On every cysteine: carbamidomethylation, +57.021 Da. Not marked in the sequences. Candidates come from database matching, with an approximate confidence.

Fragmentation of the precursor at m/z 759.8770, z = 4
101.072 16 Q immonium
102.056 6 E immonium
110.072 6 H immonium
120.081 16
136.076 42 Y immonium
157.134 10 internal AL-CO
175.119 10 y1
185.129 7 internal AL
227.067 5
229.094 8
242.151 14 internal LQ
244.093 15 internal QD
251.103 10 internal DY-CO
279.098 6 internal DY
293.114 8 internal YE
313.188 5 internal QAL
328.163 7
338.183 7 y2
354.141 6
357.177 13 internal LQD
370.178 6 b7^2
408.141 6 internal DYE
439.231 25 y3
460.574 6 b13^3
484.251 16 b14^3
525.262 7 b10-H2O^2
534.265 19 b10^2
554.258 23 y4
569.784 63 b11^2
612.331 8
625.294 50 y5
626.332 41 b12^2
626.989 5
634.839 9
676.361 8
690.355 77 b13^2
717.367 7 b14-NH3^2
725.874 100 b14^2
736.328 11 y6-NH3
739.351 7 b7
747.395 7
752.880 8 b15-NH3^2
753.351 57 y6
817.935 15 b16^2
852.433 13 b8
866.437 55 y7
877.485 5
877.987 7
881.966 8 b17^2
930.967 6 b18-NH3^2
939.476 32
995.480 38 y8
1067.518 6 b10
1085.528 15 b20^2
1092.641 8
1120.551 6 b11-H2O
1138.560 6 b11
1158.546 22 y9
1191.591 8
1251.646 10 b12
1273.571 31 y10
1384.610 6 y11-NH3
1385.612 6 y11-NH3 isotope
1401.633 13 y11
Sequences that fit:
  DRATASHLSQALQAALQDYELQADTYR isolated at M+1, probability 0.90
Modifications: none
Chemical formula: C129H203N39O46
Calculated mass: 3034.4744 Da
Matched intensity: 87%
Protein: Envoplakin (EVPL, Q92817)
Protein positions: 803-829
Observed mass: 3035.479 Da (M+1 peak)
Residues whose order the peaks leave open: D1-H7, S9-Q10, A15-L16

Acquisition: The biological source of the sample is Homo sapiens. Recorded for this sample: material: stimulated saliva; extract: LysC and trypsin digest; method: nano-LC C18 reversed phase, Q Exactive HF, top12 DDA HCD. Proteins were digested with trypsin. Precursor fragmentation: HCD.